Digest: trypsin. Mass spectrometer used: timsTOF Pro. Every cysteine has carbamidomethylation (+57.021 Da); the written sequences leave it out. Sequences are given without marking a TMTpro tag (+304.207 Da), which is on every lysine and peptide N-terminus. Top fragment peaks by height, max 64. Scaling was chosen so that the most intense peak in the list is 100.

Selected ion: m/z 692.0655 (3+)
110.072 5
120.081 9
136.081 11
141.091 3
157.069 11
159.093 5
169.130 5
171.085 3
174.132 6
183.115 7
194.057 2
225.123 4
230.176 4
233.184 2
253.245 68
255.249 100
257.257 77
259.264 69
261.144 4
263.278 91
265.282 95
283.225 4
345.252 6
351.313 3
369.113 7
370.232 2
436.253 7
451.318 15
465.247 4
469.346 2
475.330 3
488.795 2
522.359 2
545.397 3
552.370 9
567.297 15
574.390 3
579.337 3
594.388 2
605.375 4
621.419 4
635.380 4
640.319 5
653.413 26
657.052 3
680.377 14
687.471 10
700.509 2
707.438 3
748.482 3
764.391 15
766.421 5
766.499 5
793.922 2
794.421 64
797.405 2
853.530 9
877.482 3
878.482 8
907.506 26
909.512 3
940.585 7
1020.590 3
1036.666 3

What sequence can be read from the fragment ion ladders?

The neutral mass is 2073.175 Da for the 3+ precursor at m/z 692.0655.

The y series is read from the C-terminus and starts from water plus a proton (19.018):
y1 451.318: +432.300 = K(+304.21)
y2 552.370: +101.052 = T
y3 653.413: +101.043 = T
y4 766.499: +113.086 = L/I
y5 853.530: +87.031 = S
Remaining mass between the last y ion and MH+: 1220.65 = a gap that this step does not resolve

We read the b series from the N-terminus, starting from a proton (1.007):
b1 436.253: +435.246 = M with the terminal +304.21
b2 567.297: +131.044 = M
b3 680.377: +113.080 = L/I
b4 794.421: +114.044 = N
b5 907.506: +113.085 = L/I
b6 1020.590: +113.084 = L/I

Across the two ladders, b 1020.590 to the complement of y 853.530: 201.07 = possibly N + S (order not shown)

Putting the steps together: MMLNLL{201.07}SLTTK. This is not a full sequence. I and L are not distinguished.

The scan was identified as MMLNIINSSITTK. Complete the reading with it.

201.07: NS, 201.075 by calculation
The whole peptide comes to 2073.182 Da, against 2073.175 measured.

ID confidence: secure, 99%
Annotated peaks: 436.253 (b(1)) | 451.318 (y(1)) | 552.370 (y(2)) | 567.297 (b(2)) | 653.413 (y(3)) | 680.377 (b(3)) | 748.482 (y(4)-H2O) | 766.421 (a(4)) | 766.499 (y(4)) | 794.421 (b(4)) | 853.530 (y(5)) | 907.506 (b(5)) | 1020.590 (b(6))